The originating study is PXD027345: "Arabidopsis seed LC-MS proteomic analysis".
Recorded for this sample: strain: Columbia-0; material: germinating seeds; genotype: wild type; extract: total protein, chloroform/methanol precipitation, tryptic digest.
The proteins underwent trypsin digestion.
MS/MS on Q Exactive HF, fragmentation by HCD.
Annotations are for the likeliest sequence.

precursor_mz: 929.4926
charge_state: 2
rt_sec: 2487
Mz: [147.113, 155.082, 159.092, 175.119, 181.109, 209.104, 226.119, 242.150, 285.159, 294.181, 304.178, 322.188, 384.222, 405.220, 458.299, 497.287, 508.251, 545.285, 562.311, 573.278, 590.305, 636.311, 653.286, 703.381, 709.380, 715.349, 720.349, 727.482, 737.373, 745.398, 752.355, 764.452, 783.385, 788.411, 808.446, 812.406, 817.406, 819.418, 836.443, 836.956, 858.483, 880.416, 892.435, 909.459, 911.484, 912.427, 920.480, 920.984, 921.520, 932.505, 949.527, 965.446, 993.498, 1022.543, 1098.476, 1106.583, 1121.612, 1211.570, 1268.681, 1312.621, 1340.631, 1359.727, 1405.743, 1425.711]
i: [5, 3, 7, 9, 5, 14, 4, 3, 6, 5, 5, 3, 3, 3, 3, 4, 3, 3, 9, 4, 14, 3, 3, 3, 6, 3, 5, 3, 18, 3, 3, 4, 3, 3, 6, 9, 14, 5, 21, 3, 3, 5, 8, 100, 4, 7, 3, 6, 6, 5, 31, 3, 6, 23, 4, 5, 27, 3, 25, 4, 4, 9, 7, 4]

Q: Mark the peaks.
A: 715.349 [y5] | 812.406 [y6] | 909.459 [y7] | 1022.543 [y8] | 1121.612 [y9] | 1268.681 [y10] | 1405.743 [y11] | 808.446 [y13(2+)] | 836.956 [y14(2+)] | 590.305 [b6] | 737.373 [b7] | 836.443 [b8] | 949.527 [b9] | 892.435 [y7-NH3] | 573.278 [b6-NH3] | 720.349 [b7-NH3] | 819.418 [b8-NH3] | 932.505 [b9-NH3] | 562.311 [a6] | 709.380 [a7] | 920.480 [precursor-H2O(2+)] | 920.984 [precursor-NH3(2+)] | 155.082 [GP internal] | 497.287 [LHFV internal] | 159.092 [immonium W]

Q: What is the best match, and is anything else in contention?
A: ANGPLHFVIPPPREWQ
Assignment confidence: 99%

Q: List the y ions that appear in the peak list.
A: y5, y6, y7, y8, y9, y10, y11, y13 and y14.